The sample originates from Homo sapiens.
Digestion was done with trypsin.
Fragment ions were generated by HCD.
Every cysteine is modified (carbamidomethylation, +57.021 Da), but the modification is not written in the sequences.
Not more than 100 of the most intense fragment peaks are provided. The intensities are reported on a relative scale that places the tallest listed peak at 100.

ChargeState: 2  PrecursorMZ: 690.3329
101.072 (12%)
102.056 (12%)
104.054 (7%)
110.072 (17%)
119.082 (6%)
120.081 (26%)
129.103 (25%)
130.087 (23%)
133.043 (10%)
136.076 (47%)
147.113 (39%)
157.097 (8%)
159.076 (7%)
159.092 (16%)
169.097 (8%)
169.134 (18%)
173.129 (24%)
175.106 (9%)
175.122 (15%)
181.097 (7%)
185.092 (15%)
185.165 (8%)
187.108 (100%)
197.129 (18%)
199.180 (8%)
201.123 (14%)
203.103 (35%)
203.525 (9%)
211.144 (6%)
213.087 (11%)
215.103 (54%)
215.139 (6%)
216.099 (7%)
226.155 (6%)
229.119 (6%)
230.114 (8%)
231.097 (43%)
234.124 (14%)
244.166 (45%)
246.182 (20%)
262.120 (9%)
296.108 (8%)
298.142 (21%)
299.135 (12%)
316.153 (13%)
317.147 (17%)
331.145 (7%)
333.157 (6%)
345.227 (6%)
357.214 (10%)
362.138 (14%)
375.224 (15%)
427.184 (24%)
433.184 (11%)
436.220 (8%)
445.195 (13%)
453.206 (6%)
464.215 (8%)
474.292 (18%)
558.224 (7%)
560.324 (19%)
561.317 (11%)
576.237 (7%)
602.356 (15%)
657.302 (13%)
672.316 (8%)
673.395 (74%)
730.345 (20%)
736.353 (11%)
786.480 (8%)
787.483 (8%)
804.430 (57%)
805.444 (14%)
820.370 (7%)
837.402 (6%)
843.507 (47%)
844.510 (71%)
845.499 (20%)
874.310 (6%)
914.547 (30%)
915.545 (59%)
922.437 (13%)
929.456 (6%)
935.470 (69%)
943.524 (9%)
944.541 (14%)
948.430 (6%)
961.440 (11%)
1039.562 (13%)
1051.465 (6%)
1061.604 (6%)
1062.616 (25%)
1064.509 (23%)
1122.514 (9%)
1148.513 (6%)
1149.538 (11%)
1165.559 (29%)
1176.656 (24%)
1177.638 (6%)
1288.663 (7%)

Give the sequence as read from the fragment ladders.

For the precursor at m/z 690.3329 in charge state 2+, the neutral mass is 1378.651 Da.

Series: y; read from: C-terminus; start: water plus a proton (19.018):
y1 147.113: +128.095 = K
y2 246.182: +99.069 = V
y3 375.224: +129.042 = E
y4 474.292: +99.068 = V
y5 602.356: +128.064 = Q
y6 673.395: +71.039 = A
y7 804.430: +131.035 = M
y8 935.470: +131.040 = M
y9 1064.509: +129.039 = E
y10 1165.559: +101.050 = T
Gap between the last y ion and the whole peptide (MH+): 214.10 = maybe D + V; order not shown

b series, read from the N-terminus, starting from a proton (1.007):
b2 215.103: +214.096 = maybe D + V; order not shown
b3 316.153: +101.050 = T
b4 445.195: +129.042 = E
b5 576.237: +131.042 = M

That gives <214.096>TEMMAQVEVK; these steps do not settle the rest.

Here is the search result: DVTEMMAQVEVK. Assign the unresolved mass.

214.096 Da is DV, whose residues add up to 214.095.
Peptide mass: 1378.647 Da (calculated).

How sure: firm
Annotated peaks: 101.072 = immonium Q, 102.056 = immonium E, 104.054 = immonium M, 129.103 = y1-H2O+, 130.087 = y1-NH3+, 147.113 = y1+, 187.108 = a2+, 215.103 = b2+, 246.182 = y2+, 298.142 = b3-H2O+, 316.153 = b3+, 331.145 = int. MAQ, 357.214 = y3-H2O+, 362.138 = int. TEM, 375.224 = y3+, 427.184 = b4-H2O+, 445.195 = b4+, 474.292 = y4+, 558.224 = b5-H2O+, 576.237 = b5+, 602.356 = y5+, 673.395 = y6+, 804.430 = y7+, 935.470 = y8+, 1064.509 = y9+, 1165.559 = y10+
Looks chimeric with: TTNFAGILSQGLR [z=2] - 203.103 = b2+, 317.147 = b3+, 345.227 = y3+, 464.215 = b4+, 786.480 = y7+, 843.507 = y8+, 914.547 = y9+